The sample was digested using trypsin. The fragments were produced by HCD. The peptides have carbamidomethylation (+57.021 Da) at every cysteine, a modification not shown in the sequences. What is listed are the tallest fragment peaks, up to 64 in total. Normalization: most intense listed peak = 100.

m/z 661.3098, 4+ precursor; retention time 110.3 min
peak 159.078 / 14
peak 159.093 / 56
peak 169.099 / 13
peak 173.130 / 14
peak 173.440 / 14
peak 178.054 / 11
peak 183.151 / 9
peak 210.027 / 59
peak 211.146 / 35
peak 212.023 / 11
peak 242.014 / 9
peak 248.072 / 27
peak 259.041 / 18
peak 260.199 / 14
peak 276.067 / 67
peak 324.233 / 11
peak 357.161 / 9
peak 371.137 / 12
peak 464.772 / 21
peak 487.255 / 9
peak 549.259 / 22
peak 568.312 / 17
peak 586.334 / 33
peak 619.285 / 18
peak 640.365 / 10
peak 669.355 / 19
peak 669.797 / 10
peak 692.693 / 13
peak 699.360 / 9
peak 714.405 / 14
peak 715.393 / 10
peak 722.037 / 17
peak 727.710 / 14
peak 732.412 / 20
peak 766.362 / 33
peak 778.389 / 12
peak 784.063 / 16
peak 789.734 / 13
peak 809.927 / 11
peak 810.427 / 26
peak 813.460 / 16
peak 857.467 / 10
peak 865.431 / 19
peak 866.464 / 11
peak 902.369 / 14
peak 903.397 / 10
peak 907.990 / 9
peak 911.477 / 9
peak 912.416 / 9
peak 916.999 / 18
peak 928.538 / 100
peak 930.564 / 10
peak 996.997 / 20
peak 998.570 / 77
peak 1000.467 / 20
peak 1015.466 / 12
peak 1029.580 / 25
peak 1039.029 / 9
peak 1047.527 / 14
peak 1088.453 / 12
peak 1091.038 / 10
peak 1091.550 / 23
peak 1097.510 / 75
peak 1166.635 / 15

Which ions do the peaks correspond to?
260.199 → y2 +LK
732.412 → y6
928.538 → y8 +PV
464.772 → y8 2+
1029.580 → y9 +T
1166.635 → y10 +H
640.365 → y11 2+ +I
809.927 → y14 2+ +SHD
866.464 → y15 2+ +L
916.999 → y16 2+ +T
996.997 → y17 2+ +C
1047.527 → y18 2+ +T
1091.038 → y19 2+ +S
727.710 → y19 3+
789.734 → y20 3+ +W
276.067 → b2 +DC
715.393 → y6-NH3
857.467 → y15-H2O 2+
907.990 → y16-H2O 2+
1039.029 → y18-NH3 2+
248.072 → a2
159.093 → W immonium

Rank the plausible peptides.
1) DCWSTCTLSHDIHTPVNMQVLK [near certain, 99%]

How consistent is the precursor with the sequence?
From the calculated m/z, 661.3095, an error of +0.5 ppm follows.